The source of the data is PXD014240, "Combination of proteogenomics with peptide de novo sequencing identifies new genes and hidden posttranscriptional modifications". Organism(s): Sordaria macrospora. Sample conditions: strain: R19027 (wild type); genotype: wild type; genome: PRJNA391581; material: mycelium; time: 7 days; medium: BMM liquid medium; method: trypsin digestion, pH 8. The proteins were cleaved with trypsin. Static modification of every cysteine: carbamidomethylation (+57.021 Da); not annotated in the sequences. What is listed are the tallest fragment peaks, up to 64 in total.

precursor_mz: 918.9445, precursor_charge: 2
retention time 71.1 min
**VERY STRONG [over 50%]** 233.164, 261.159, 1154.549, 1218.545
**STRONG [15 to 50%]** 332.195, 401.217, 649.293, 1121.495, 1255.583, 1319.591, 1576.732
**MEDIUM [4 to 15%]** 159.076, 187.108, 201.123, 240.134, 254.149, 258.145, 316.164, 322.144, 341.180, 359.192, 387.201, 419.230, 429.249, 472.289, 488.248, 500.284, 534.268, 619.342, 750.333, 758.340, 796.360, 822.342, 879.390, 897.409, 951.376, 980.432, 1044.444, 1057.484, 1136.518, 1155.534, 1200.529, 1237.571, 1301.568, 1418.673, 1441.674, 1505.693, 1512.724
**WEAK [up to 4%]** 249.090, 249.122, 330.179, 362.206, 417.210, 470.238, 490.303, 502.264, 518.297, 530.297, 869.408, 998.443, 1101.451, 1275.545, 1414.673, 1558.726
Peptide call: FIASVTPGIEHDFTM[Oxidation]GV
Confidence in the match: 99%
Mods: oxidation on M15 | Calculated mass: 1835.8764 Da | Explained intensity: 74% | Backbone bonds with an ion: 9 of 16 | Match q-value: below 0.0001 | Organism: Sordaria macrospora | Precursor neutral mass: 1835.874 Da
Fragment annotation: 322.144 is y3 | 822.342 is y7 | 951.376 is y8 | 1121.495 is y10 | 1218.545 is y11 | 1319.591 is y12 | 1418.673 is y13 | 1505.693 is y14 | 1576.732 is y15 | 261.159 is b2 | 332.195 is b3 | 419.230 is b4 | 518.297 is b5 | 619.342 is b6 | 258.145 is y3-CH4SO | 359.192 is y4-CH4SO | 1154.549 is y11-CH4SO | 1200.529 is y11-H2O | 1301.568 is y12-H2O | 1512.724 is y15-CH4SO | 1558.726 is y15-H2O | 401.217 is b4-H2O | 500.284 is b5-H2O | 233.164 is a2 | 490.303 is a5 | 159.076 is internal AS | 187.108 is internal SV | 201.123 is internal VT | 249.090 is internal TM[Oxidation] | 249.122 is internal FT | 534.268 is internal PGIEH | 649.293 is internal PGIEHD